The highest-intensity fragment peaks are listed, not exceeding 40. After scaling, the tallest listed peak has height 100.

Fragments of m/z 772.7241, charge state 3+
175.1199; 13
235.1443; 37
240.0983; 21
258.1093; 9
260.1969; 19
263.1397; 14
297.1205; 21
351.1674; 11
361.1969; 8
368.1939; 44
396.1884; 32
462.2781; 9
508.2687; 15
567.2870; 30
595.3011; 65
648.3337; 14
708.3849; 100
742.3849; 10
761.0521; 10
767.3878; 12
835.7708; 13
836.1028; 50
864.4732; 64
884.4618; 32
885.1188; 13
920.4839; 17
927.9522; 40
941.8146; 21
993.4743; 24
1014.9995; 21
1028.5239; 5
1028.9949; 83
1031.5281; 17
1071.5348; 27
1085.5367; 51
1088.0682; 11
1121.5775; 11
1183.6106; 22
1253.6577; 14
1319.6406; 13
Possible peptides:
  GQRASLEAAIADAEQ[Deamidated]RGEMAIK (confidence 0.85)
Elemental formula: C95H162N30O35S; Theoretical neutral mass: 2315.1540 Da; Precursor error: -1.5 ppm; Share of listed intensity explained: 35%; Bonds covered: 9 of 21; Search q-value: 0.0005; Protein: Keratin, type II cytoskeletal 8 (Krt8, P11679); Protein positions: 332-353; Taxon: Mus musculus
Peak identities: b(20)++ 1028.9949 | b(21)++ 1085.5367 | b(18)++ 927.9522 | b(9) 884.4618 | y(10)++ 567.2870 | b(19)++ 993.4743 | b(12) 1183.6106 | y(2) 260.1969 | y(6) 648.3337 | y(12) 1319.6406 | y(21)-NH3++ 1121.5775 | b(7) 742.3849 | internal ADA 258.1093 | y(4) 462.2781

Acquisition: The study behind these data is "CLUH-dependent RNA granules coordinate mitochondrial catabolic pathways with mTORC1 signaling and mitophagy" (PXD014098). Biological source: Mus musculus. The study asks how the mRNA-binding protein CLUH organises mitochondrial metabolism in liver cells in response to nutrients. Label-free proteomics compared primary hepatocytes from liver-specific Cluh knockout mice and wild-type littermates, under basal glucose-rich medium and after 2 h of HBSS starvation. Experimental condition: material: primary hepatocytes; genotype: liver-specific Cluh knockout. The digestion used trypsin. Fragmentation was carried out by HCD, with Q Exactive as the instrument.